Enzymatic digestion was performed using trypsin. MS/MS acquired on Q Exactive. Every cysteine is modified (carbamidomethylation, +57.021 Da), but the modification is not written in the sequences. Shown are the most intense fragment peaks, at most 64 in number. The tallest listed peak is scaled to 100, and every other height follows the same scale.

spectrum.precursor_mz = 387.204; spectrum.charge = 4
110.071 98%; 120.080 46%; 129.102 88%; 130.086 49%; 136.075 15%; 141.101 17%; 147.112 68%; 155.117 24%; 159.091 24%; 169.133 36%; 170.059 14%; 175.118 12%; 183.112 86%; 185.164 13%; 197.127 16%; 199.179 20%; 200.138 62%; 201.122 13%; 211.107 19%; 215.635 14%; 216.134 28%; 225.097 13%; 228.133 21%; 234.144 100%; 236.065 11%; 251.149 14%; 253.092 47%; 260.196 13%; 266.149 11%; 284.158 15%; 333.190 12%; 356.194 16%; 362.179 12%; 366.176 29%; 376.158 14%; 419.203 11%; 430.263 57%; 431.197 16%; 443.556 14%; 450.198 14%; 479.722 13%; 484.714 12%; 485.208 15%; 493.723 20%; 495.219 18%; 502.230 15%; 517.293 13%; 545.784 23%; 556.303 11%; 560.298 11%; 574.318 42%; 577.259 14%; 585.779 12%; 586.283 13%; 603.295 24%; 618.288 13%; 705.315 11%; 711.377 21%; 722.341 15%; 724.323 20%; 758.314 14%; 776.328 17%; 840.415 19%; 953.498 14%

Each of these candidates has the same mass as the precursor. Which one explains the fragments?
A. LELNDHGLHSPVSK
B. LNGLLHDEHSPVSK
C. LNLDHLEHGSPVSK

C fits best.

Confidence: 0.99
Fragment matches: 147.112 y1+, 234.144 y2+, 430.263 y4+, 215.635 y4++, 517.293 y5+, 574.318 y6+, 711.377 y7+, 356.194 y7++, 840.415 y8+, 953.498 y9+, 545.784 y10++, 603.295 y11++, 228.133 b2+, 129.102 y1-H2O+, 130.086 y1-NH3+, 216.134 y2-H2O+, 556.303 y6-H2O+, 211.107 b2-NH3+, 200.138 a2+, 169.133 internal PV-CO, 197.127 internal PV, 225.097 internal DH-CO, 251.149 internal HL, 253.092 internal DH, 266.149 internal SPV-H2O, 284.158 internal SPV, 366.176 internal LDH, 495.219 internal DHLE, 110.071 Imm-H